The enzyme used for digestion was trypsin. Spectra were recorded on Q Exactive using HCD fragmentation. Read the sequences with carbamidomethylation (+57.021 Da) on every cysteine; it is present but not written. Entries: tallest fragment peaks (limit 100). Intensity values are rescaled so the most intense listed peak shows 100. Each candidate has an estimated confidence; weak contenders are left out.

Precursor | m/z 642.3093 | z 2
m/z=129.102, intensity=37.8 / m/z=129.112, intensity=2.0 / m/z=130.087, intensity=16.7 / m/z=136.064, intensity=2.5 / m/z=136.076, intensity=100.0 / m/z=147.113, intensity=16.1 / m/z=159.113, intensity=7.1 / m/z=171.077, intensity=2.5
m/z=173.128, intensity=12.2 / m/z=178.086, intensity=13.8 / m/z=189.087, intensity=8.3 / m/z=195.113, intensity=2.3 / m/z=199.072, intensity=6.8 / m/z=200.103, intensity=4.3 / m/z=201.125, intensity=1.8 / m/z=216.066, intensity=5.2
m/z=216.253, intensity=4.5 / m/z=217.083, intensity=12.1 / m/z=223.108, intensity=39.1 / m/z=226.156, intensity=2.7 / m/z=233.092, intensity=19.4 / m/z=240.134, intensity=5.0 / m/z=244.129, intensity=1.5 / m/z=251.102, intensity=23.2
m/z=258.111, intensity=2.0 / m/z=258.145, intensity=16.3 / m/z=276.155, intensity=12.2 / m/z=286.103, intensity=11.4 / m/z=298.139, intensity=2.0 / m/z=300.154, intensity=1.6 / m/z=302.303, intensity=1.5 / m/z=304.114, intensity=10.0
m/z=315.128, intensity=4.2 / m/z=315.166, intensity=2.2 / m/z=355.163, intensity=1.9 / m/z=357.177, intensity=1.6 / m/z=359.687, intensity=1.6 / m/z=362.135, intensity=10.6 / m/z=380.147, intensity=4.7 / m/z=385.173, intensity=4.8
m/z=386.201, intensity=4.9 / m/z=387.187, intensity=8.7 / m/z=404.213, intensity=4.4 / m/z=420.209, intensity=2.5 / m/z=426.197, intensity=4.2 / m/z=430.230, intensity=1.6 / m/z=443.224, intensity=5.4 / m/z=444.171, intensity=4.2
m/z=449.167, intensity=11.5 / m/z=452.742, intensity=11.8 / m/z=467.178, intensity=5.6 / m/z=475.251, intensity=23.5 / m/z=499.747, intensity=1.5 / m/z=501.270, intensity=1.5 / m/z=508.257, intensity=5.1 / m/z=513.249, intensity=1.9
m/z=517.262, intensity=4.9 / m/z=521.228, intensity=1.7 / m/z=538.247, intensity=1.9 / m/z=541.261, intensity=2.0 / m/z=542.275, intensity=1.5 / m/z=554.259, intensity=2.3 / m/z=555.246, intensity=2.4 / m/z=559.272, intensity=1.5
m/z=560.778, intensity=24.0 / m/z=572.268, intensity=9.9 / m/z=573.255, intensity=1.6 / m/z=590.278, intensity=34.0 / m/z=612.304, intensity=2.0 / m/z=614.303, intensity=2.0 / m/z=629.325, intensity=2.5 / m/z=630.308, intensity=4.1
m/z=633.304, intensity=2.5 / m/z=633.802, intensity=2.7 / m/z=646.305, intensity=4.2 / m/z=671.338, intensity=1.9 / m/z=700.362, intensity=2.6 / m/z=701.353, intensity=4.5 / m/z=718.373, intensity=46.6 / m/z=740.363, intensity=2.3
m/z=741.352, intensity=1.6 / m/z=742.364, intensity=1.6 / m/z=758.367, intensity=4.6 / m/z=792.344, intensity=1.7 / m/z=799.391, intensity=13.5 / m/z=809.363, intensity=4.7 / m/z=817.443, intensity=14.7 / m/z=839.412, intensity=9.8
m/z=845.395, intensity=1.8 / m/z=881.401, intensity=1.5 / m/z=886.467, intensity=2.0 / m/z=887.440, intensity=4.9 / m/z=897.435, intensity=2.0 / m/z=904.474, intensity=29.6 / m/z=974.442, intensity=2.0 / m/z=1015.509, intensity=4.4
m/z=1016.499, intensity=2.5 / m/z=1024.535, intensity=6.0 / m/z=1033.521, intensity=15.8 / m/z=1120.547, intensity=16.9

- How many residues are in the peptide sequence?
  Residues: 11.

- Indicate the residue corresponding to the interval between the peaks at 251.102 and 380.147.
  That is a gap of 129.045, so it matches glutamate (E) (residue mass 129.043).

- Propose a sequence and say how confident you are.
  YSESVKDAQEK
Posterior probability: 99%
Alternative assignments: n/a

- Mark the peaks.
  y1 (147.113), y2 (276.155), y3 (404.213), y4 (475.251), y5 (590.278), y6 (718.373), y6++ (359.687), y7 (817.443), y8 (904.474), y8++ (452.742), y9 (1033.521), y9++ (517.262), y10 (1120.547), y10++ (560.778), b2 (251.102), b3 (380.147), b4 (467.178), b7 (809.363), y1-H2O (129.102), y1-NH3 (130.087), y2-H2O (258.145), y3-H2O (386.201), y3-NH3 (387.187), y5-H2O (572.268), y5-NH3 (573.255), y6-H2O (700.362), y6-NH3 (701.353), y8-H2O (886.467), y8-NH3 (887.440), y9-H2O (1015.509), y9-NH3 (1016.499), y9-H2O++ (508.257), b2-H2O (233.092), b3-H2O (362.135), b4-H2O (449.167), b7-NH3 (792.344), a2 (223.108), parent-H2O++ (633.304), parent-NH3++ (633.802), internal SE-CO (189.087), internal SE-H2O (199.072), internal AQ (200.103), internal SE (217.083), internal KD (244.129), internal SES-H2O (286.103), internal SES (304.114), internal DAQ (315.128), internal KDA (315.166), internal SVKD (430.230), internal KDAQ (443.224), internal DAQE (444.171), imm. Y (136.076)